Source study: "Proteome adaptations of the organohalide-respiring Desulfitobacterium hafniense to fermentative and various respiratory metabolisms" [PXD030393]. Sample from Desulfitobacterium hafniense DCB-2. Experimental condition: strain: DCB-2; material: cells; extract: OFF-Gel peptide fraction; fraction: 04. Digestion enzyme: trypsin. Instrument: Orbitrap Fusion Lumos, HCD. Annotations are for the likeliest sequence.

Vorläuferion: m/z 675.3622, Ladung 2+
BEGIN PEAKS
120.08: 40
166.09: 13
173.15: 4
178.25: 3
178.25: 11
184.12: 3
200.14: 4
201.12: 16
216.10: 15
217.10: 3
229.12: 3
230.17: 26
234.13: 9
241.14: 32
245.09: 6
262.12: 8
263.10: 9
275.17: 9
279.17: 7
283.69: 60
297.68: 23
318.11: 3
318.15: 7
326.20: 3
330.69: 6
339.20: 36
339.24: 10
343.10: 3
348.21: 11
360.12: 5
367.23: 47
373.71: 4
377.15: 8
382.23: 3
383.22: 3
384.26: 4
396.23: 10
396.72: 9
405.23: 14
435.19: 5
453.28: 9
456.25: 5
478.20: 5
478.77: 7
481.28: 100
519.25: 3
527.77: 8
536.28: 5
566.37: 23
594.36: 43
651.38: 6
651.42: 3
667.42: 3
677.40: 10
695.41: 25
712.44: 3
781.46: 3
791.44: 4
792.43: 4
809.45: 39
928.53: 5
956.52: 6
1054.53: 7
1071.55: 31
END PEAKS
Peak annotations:
m/z 481.28: b(2)
m/z 367.23: b(1)
m/z 594.36: b(3)
m/z 120.08: immonium F
m/z 809.45: b(5)
m/z 339.20: b(4)-H2O^2
m/z 1071.55: b(7)
m/z 230.17: cleaved tag
m/z 695.41: b(4)
m/z 566.37: a(3)
m/z 201.12: int(DL-CO)
m/z 216.10: int(TN)
m/z 405.23: b(5)^2
m/z 166.09: y(1)
m/z 348.21: b(4)^2
m/z 396.23: b(5)-H2O^2
m/z 677.40: b(4)-H2O
m/z 339.24: a(1)
m/z 453.28: a(2)
m/z 396.72: b(5)-NH3^2
m/z 263.10: int(FD)
m/z 234.13: int(NF-CO)
m/z 262.12: int(NF)
m/z 377.15: int(NFD)
m/z 527.77: b(7)-NH3^2
m/z 478.77: b(6)^2
m/z 279.17: y(2)
m/z 1054.53: b(7)-NH3
m/z 956.52: b(6)
m/z 928.53: a(6)
m/z 536.28: b(7)^2
m/z 478.20: int(TNFD)
m/z 792.43: b(5)-NH3
m/z 791.44: b(5)-H2O
m/z 667.42: a(4)
m/z 781.46: a(5)
m/z 229.12: int(DL)
Candidate peptides:
* [TMT6plex]-HNITNFDLF | very high
Calculated mass: 1348.6978 Da; Precursor mass error: +8.9 ppm; Intensity explained: 74%; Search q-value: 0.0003; Taxon: Desulfitobacterium hafniense; Observed mass: 1348.710 Da; Stretches of unproven order: none